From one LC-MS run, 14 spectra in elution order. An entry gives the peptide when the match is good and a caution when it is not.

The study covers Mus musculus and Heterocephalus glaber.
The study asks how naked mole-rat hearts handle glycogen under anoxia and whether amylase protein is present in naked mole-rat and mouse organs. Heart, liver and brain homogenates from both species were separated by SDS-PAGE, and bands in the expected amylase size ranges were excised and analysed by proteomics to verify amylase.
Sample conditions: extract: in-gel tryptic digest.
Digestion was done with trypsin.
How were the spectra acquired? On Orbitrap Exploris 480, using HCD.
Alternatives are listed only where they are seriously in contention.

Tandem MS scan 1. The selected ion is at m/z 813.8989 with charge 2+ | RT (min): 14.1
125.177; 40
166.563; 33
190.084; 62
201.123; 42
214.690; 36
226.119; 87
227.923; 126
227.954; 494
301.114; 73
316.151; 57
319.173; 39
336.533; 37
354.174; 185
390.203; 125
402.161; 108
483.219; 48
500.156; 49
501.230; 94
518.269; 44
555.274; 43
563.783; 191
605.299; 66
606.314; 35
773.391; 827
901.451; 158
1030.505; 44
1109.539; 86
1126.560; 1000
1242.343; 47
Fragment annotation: 319.17 -> y3 +SGR | 518.27 -> y6 +GAA | 605.30 -> y7 +S | 773.39 -> y9 +PA | 901.45 -> y10 +Q | 1126.56 -> y12 +PQ | 563.78 -> y12^2 | 201.12 -> b2 +VT | 316.15 -> b3 +N(+0.98) | 501.23 -> b5 +GQ | 555.27 -> y12-NH3^2 | 483.22 -> b5-H2O | 226.12 -> internal-QP | 301.11 -> internal-N(+0.98)GQ | 354.17 -> internal-QPQ | 402.16 -> internal-TN(+0.98)GQ
Proposed peptides:
1. VTN(+0.98)GQPQQPASGAASGR, almost certain

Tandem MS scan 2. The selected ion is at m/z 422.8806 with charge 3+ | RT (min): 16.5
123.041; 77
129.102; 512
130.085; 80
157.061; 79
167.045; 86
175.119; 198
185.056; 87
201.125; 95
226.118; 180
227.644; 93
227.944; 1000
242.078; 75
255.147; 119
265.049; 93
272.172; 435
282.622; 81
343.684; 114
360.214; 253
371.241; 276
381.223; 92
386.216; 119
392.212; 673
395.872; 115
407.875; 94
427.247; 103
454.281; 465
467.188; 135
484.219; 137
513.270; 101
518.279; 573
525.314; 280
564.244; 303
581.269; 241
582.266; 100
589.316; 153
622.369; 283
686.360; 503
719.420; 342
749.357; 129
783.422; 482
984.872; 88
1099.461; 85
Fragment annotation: 175.12 -> y1 +R | 272.17 -> y2 +P | 371.24 -> y3 +V | 518.28 -> y4 +M(+15.99) | 589.32 -> y5 +A | 686.36 -> y6 +P | 343.68 -> y6^2 | 783.42 -> y7 +P | 392.21 -> y7^2 | 185.06 -> b2 +DS(-18.01) | 242.08 -> b3 +G | 484.22 -> b5 +NK | 581.27 -> b6 +P | 749.36 -> b8 +PA | 255.15 -> y2-NH3 | 454.28 -> y4-CH4SO | 525.31 -> y5-CH4SO | 622.37 -> y6-CH4SO | 719.42 -> y7-CH4SO | 360.21 -> y7-CH4SO^2 | 167.05 -> b2-H2O | 467.19 -> b5-NH3 | 564.24 -> b6-NH3 | 282.62 -> b6-NH3^2 | 157.06 -> a2
Proposed peptides:
1. DS(-18.01)GNKPPAM(+15.99)VPR, about even
2. D(-18.01)SGNKPPAM(+15.99)VPR, about even
Same sequence; the site is what is uncertain.

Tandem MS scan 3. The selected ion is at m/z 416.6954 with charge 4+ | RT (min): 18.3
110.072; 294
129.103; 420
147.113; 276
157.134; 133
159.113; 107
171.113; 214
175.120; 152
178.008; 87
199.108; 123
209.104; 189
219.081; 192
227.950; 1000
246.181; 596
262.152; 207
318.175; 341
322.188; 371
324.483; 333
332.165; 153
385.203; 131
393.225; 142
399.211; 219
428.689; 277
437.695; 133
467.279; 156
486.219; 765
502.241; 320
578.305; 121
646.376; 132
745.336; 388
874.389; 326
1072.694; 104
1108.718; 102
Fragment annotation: 175.12 -> y1 +R | 262.15 -> y2 +S | 399.21 -> y3 +H | 745.34 -> y5 +QW(+31.99) | 874.39 -> y6 +E | 437.70 -> y6^2 | 486.22 -> y7^2 +P | 324.48 -> y7^3 | 322.19 -> b3 +AIH | 393.23 -> b4 +A | 578.31 -> b6 +GQ | 428.69 -> y6-H2O^2 | 157.13 -> a2 | 209.10 -> internal-HA | 110.07 -> imm(H)
Proposed peptides:
1. AIHAGQDPEQW(+31.99)HSR, highly likely

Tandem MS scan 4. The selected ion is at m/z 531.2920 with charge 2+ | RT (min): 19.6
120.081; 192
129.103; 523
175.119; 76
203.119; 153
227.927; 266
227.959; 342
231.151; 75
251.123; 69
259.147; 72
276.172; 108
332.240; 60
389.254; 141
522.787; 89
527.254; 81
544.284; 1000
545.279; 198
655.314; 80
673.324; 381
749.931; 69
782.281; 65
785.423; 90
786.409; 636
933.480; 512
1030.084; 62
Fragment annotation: 175.12 -> y1 +R | 544.28 -> y5 | 673.32 -> y6 +Q(+0.98) | 786.41 -> y7 +L | 933.48 -> y8 +F | 276.17 -> b2 +KF | 389.25 -> b3 +L | 527.25 -> y5-NH3 | 655.31 -> y6-H2O | 259.15 -> b2-NH3 | 120.08 -> imm(F)
Proposed peptides:
1. KFLQ(+0.98)PGSQR, almost certain

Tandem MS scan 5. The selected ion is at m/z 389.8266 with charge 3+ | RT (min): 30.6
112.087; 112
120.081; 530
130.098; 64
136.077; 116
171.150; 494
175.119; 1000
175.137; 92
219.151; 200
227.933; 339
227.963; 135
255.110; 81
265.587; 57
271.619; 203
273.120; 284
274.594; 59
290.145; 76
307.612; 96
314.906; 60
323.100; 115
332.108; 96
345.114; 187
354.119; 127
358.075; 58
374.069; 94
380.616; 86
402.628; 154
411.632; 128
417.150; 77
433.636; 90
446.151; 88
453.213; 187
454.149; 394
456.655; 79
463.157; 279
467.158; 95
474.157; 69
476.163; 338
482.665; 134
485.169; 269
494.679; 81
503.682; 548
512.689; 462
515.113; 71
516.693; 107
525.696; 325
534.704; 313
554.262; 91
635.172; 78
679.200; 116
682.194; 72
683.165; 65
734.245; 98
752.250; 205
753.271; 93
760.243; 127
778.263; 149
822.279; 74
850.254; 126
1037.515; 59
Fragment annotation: 175.12 -> y1 +R | 290.15 -> y2 +D | 453.21 -> y3 +Y | 554.26 -> y4 +T | 354.12 -> y5^2 +D(+37.95) | 411.63 -> y6^2 +D | 485.17 -> y7^2 +F | 534.70 -> y8^2 +V | 273.12 -> y2-NH3 | 345.11 -> y5-H2O^2 | 402.63 -> y6-H2O^2 | 476.16 -> y7-H2O^2 | 525.70 -> y8-H2O^2 | 171.15 -> a2 | 112.09 -> imm(R-NH3) | 120.08 -> imm(F) | 136.08 -> imm(Y)
Proposed peptides:
1. VVFDDTYDR plus a calcium ion in place of two protons (+37.947 Da), site not determined, highly likely

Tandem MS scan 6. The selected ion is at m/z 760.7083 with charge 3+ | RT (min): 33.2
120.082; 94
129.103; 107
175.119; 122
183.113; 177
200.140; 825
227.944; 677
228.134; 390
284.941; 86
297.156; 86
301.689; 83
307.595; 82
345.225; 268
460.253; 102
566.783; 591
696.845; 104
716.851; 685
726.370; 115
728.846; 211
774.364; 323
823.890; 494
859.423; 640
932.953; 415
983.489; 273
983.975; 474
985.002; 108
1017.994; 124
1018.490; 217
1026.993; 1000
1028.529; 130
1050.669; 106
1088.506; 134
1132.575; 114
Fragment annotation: 175.12 -> y1 +R | 345.23 -> y3 +VA | 460.25 -> y4 +D | 566.78 -> y9^2 | 716.85 -> y12^2 +GKD | 774.36 -> y13^2 +D | 823.89 -> y14^2 +V | 859.42 -> y15^2 +A | 932.95 -> y16^2 +F | 983.49 -> y17^2 +T | 1026.99 -> y18^2 +S | 228.13 -> b2 +NL | 1017.99 -> b18^2 | 1018.49 -> y18-NH3^2 | 297.16 -> b3-H2O | 200.14 -> a2 | 120.08 -> imm(F)
Proposed peptides:
1. NLSTFAVDGKDC(+57.02)R(+14.02)VNEDVAR, about even
2. NLSTFAVDGKDC(+57.02)RVNE(+14.02)DVAR, less likely
Same sequence; the site is what is uncertain.

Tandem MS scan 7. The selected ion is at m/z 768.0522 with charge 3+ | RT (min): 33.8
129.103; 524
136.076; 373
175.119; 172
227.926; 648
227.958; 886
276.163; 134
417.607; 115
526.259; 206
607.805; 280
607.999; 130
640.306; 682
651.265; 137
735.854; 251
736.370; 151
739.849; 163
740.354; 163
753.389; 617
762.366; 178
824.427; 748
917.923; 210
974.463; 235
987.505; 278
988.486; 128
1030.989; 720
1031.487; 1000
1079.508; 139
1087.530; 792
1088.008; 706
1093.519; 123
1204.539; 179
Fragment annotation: 175.12 -> y1 +R | 276.16 -> y2 +T | 526.26 -> y4 +SY | 640.31 -> y5 +N | 753.39 -> y6 +I | 824.43 -> y7 +A | 987.51 -> y8 +Y | 1030.99 -> y17^2 | 1087.53 -> y18^2 +L | 607.81 -> b10^2 | 739.85 -> b12^2 +TY | 736.37 -> y6-NH3 | 762.37 -> precursor-NH3^3 | 136.08 -> imm(Y) | 740.35 -> b12^2 isotope | 1031.49 -> y17^2 isotope
Proposed peptides:
1. KLN(+0.98)ITRDEQDTYAINSYTR, about even
2. KLNITRDEQ(+0.98)DTYAINSYTR, less likely
Same sequence; the site is what is uncertain.

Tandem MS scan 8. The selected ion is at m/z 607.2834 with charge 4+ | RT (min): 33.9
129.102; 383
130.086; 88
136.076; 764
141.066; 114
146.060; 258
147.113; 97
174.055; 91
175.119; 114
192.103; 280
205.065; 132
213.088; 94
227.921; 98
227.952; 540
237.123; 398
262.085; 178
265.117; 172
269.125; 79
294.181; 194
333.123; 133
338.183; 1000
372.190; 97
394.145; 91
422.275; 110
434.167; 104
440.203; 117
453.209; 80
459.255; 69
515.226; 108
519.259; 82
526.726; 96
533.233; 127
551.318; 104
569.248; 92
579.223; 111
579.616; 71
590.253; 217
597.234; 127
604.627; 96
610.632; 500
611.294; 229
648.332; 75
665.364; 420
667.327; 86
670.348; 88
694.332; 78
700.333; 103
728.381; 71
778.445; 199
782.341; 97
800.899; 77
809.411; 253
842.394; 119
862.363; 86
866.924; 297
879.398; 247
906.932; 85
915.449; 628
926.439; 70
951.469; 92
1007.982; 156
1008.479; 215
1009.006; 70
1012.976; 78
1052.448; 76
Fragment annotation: 147.11 -> y1 +K | 294.18 -> y2 +F | 422.28 -> y3 +K | 551.32 -> y4 +E | 665.36 -> y5 +N | 778.45 -> y6 +L | 670.35 -> y10^2 | 809.41 -> y12^2 +YD | 866.92 -> y13^2 +D | 915.45 -> y14^2 +P | 610.63 -> y14^3 | 1007.98 -> y17^2 +GGA | 265.12 -> b2 +YT | 597.23 -> b6 | 129.10 -> y1-H2O | 130.09 -> y1-NH3 | 648.33 -> y5-NH3 | 800.90 -> y12-NH3^2 | 906.93 -> y14-NH3^2 | 394.15 -> b3-H2O | 533.23 -> b6-CH4SO | 579.22 -> b6-H2O | 237.12 -> a2 | 205.07 -> internal-M(+15.99)G | 213.09 -> internal-PD | 262.09 -> internal-M(+15.99)GG | 333.12 -> internal-M(+15.99)GGA | 372.19 -> internal-NEK | 519.26 -> internal-SQW(+3.99)L | 136.08 -> imm(Y) | 1008.48 -> y17^2 isotope
Proposed peptides:
1. YTM(+15.99)GGAPDYDRSQW(+3.99)LNEKFK, highly likely

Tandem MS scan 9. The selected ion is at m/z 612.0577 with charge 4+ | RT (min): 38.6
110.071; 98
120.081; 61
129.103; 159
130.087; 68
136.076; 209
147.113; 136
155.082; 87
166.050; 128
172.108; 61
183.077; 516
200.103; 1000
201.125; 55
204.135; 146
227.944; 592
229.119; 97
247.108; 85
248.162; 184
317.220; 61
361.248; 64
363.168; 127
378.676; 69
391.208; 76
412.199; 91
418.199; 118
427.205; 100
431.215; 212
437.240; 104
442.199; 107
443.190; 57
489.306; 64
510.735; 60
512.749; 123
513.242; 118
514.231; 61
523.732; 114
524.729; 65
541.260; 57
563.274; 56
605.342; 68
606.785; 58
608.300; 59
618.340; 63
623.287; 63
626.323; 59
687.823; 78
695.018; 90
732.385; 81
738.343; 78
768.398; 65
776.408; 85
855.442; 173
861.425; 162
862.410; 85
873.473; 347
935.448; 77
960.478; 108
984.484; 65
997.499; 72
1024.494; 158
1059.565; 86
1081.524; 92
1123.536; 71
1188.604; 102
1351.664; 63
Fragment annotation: 147.11 -> y1 +K | 248.16 -> y2 +T | 361.25 -> y3 +I | 489.31 -> y4 +Q | 618.34 -> y5 +E | 776.41 -> y7 +SA | 873.47 -> y8 +P | 437.24 -> y8^2 | 1024.49 -> y9 +E(+21.98) | 512.75 -> y9^2 | 1351.66 -> y12 +EVV | 695.02 -> y19^3 | 1123.54 -> y20^2 +Y | 200.10 -> b2 +AQ | 363.17 -> b3 +Y | 129.10 -> y1-H2O | 130.09 -> y1-NH3 | 855.44 -> y8-H2O | 984.48 -> y18-H2O^2 | 183.08 -> b2-NH3 | 443.19 -> b4-NH3 | 172.11 -> a2 | 155.08 -> internal-PG | 201.13 -> internal-EV-CO | 229.12 -> internal-EV | 391.21 -> internal-PGVH | 110.07 -> imm(H) | 136.08 -> imm(Y)
Proposed peptides:
1. AQYPGVHINNEVVEPSAEQITK with a sodium ion in place of a proton (+21.982 Da); the site is not settled, highly likely

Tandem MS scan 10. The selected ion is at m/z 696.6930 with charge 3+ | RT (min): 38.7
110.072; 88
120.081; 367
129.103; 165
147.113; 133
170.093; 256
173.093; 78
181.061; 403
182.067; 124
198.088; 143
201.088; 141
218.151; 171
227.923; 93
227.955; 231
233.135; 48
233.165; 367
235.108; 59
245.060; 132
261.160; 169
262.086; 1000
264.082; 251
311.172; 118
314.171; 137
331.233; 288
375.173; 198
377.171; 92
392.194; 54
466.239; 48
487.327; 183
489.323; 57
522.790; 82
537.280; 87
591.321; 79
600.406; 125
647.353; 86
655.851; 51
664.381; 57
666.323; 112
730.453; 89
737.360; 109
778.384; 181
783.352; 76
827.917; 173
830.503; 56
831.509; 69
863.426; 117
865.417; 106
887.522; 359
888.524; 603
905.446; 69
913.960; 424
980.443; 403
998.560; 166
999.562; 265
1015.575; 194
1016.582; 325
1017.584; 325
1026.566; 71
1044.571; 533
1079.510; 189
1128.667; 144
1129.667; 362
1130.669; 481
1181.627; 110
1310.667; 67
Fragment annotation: 489.32 -> y4 | 1044.57 -> y9 | 522.79 -> y9^2 | 1181.63 -> y10 +H | 591.32 -> y10^2 | 1310.67 -> y11 +E | 655.85 -> y11^2 | 778.38 -> y13^2 +NM | 827.92 -> y14^2 +V | 863.43 -> y15^2 +A | 913.96 -> y16^2 +T | 261.16 -> b2 +FL | 1026.57 -> y9-H2O | 905.45 -> y16-NH3^2 | 233.17 -> a2 | 110.07 -> imm(H) | 120.08 -> imm(F)
Proposed peptides:
1. FLTAVNMEHPESLEKVSR at M+1, highly likely

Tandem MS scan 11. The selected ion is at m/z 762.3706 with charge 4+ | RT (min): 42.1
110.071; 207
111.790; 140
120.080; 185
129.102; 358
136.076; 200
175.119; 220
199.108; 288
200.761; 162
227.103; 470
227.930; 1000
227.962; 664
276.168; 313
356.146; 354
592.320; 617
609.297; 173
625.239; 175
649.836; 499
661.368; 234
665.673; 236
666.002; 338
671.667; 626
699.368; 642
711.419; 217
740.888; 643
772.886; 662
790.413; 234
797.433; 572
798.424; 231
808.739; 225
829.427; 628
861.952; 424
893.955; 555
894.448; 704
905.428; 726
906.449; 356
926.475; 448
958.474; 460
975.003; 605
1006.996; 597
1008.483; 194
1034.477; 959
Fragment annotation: 175.12 -> y1 +R | 711.42 -> y6 | 592.32 -> y9^2 +NW(+15.99)R | 649.84 -> y10^2 +D | 699.37 -> y11^2 +V | 772.89 -> y12^2 +M(+15.99) | 829.43 -> y13^2 +L | 893.96 -> y14^2 +E | 958.47 -> y15^2 +E | 1007.00 -> y16^2 +P | 671.67 -> y16^3 | 661.37 -> b6 | 790.41 -> b7 +E | 905.43 -> b8 +D | 1034.48 -> b9 +E | 740.89 -> y12-CH4SO^2 | 797.43 -> y13-CH4SO^2 | 861.95 -> y14-CH4SO^2 | 926.48 -> y15-CH4SO^2 | 975.00 -> y16-CH4SO^2 | 199.11 -> internal-PT | 227.10 -> internal-EP | 356.15 -> internal-EPE | 120.08 -> imm(F)
Proposed peptides:
1. KLNFSAEDEPEELM(+15.99)VDNW(+15.99)RPTQPLR, more likely than not

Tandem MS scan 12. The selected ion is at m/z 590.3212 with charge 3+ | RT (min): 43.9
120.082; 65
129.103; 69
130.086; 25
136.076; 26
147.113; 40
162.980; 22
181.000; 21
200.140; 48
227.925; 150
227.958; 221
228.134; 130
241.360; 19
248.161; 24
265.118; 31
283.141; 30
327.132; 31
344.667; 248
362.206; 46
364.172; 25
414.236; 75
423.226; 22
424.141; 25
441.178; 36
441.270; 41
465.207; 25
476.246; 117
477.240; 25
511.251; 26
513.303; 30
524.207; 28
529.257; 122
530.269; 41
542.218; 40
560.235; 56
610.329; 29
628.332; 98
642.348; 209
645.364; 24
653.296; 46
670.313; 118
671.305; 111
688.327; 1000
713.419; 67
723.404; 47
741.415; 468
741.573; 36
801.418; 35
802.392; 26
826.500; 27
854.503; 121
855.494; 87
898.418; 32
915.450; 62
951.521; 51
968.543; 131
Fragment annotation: 147.11 -> y1 +K | 248.16 -> y2 +T | 362.21 -> y3 +N | 476.25 -> y4 +N | 688.33 -> y6 +PN(+0.98) | 344.67 -> y6^2 | 801.42 -> y7 +L | 915.45 -> y8 +N | 414.24 -> b4 | 529.26 -> b5 +D | 642.35 -> b6 +L | 741.42 -> b7 +V | 854.50 -> b8 +I | 968.54 -> b9 +N | 129.10 -> y1-H2O | 130.09 -> y1-NH3 | 670.31 -> y6-H2O | 671.31 -> y6-NH3 | 283.14 -> b3-H2O | 511.25 -> b5-H2O | 723.40 -> b7-H2O | 951.52 -> b9-NH3 | 713.42 -> a7 | 826.50 -> a8 | 200.14 -> internal-IN-CO | 228.13 -> internal-IN | 327.13 -> internal-PN(+0.98)N | 441.27 -> internal-IDLV | 542.22 -> internal-PN(+0.98)NNT
Proposed peptides:
1. DGKIDLVINLPN(+0.98)NNTK, more likely than not
2. DGKIDLVINLPNN(+0.98)NTK, less likely
Same sequence; the site is what is uncertain.

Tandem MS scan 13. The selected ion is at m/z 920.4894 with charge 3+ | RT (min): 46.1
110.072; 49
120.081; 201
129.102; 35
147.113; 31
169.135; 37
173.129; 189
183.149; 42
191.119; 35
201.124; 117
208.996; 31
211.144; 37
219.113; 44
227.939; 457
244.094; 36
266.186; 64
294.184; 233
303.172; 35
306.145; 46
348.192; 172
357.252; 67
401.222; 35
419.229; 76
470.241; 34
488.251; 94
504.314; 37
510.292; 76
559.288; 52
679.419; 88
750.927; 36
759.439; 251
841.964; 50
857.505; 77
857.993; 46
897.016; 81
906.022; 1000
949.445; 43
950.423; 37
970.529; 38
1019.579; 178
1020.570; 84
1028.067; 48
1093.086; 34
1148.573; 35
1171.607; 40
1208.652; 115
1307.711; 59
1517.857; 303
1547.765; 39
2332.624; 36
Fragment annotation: 147.11 -> y1 +K | 357.25 -> y3 +PL | 679.42 -> y6 +PPQ | 1208.65 -> y10 | 1307.71 -> y11 +V | 1517.86 -> y13 +PL | 759.44 -> y13^2 | 857.51 -> y15^2 +PV | 906.02 -> y16^2 +P | 970.53 -> y17^2 +E | 201.12 -> b2 +SI | 348.19 -> b3 +F | 419.23 -> b4 +A | 129.10 -> y1-H2O | 1020.57 -> y8-NH3 | 750.93 -> y13-NH3^2 | 401.22 -> b4-H2O | 488.25 -> b5-H2O | 559.29 -> b6-H2O | 173.13 -> a2 | 183.15 -> internal-PL-CO | 191.12 -> internal-FA-CO | 211.14 -> internal-PL | 219.11 -> internal-FA | 244.09 -> internal-EN | 294.18 -> internal-PPV | 306.15 -> internal-FAS | 120.08 -> imm(F)
Proposed peptides:
1. SIFASAENEPPVPLVGNW(+15.99)RPPQPLK, more likely than not

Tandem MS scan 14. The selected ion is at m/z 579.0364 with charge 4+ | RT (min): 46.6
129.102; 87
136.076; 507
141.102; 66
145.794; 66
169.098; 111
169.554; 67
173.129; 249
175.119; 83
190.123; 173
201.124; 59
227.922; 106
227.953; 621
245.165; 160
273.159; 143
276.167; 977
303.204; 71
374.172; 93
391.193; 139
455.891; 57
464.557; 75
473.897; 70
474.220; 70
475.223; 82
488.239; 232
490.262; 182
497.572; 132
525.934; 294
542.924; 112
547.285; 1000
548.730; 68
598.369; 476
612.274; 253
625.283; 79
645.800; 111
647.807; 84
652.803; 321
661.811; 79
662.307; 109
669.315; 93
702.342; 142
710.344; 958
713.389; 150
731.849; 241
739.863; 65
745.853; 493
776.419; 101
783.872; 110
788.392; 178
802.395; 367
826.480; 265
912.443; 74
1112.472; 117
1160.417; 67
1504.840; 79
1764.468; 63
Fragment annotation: 175.12 -> y1 +R | 276.17 -> y2 +T | 391.19 -> y3 +D | 490.26 -> y4 +V | 547.29 -> y5 +G | 710.34 -> y6 +Y | 201.12 -> b2 +SL | 612.27 -> b10^2 | 661.81 -> b11^2 +V | 745.85 -> b13^2 +PA | 802.40 -> b14^2 +I | 912.44 -> b16^2 +YG | 652.80 -> b11-H2O^2 | 173.13 -> a2 | 141.10 -> internal-PA-CO | 169.10 -> internal-PA | 136.08 -> imm(Y) | 662.31 -> b11^2 isotope
Proposed peptides:
1. SLGQWLNEEKVPAIYGVDTR + a calcium ion in place of two protons (+37.947 Da) (site open), highly likely